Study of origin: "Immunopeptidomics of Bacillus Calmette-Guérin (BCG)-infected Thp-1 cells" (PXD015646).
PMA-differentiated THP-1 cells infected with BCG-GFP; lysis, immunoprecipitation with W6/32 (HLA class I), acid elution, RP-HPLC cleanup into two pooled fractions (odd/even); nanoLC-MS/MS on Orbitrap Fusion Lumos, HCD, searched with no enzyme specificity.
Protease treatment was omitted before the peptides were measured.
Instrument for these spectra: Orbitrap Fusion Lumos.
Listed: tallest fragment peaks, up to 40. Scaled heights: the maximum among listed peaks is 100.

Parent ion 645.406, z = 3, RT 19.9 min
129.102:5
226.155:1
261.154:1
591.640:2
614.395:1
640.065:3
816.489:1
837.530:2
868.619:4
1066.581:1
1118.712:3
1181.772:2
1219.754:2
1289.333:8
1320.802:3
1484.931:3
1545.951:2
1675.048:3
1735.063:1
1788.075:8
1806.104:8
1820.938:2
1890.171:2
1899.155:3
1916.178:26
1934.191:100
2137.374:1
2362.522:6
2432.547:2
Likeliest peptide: AKKRKKKSYTTPKKNK
Confidence in the match: 0.90
Modifications: none | Calculated mass: 1933.1949 Da | Backbone bonds with an ion: 8 of 15 | Neutral mass: 1933.196 Da
Fragment assignments: 261.154 = y2, 614.395 = y5, 816.489 = y7, 1066.581 = y9, 1735.063 = y14, 868.619 = b7, 1118.712 = b9, 1219.754 = b10, 1320.802 = b11, 1545.951 = b13, 837.530 = b14 2+, 1788.075 = b15, 129.102 = y1-H2O, 1934.191 = precursor